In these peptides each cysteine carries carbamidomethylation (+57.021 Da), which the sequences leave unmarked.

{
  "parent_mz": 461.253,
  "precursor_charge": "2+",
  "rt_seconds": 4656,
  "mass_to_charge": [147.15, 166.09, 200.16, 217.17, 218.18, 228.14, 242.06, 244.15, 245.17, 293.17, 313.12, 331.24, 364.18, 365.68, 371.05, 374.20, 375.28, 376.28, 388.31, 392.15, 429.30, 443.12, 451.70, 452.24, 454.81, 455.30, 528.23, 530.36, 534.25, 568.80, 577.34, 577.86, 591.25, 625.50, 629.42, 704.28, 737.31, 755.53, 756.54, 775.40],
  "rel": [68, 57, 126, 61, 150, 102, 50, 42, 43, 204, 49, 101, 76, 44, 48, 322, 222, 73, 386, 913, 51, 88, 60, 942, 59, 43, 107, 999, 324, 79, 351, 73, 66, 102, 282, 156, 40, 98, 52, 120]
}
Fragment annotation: 147.15 = y1, 200.16 = y2-H2O, 218.18 = y2, 293.17 = b2, 331.24 = y3, 364.18 = a3, 365.68 = y8²⁺, 374.20 = b3-H2O, 388.31 = y4, 392.15 = b3, 452.24 = p-H2O²⁺, 530.36 = y6, 534.25 = b5, 591.25 = b6, 629.42 = y7, 704.28 = b7, 775.40 = b8
Sequence: [+27.9949]-YTVAAGLAK
Reliability: very likely
Calculated mass: 920.4967 Da | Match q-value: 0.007 | Protein: Uncharacterized protein (AB1Y20_013620, A0AB34IJ36) | Species: Prymnesium parvum

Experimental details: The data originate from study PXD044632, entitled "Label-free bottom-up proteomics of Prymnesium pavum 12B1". The sample was taken from Prymnesium parvum. Conditions of this sample: strain: 12B1; material: lyophilized cell pellet; extract: tryptic peptides (urea/SDS lysate). Protein digestion was performed with trypsin. Instrument: Orbitrap Fusion (fragmentation by CID). Fragment masses are of low resolution, good to about 0.5 m/z.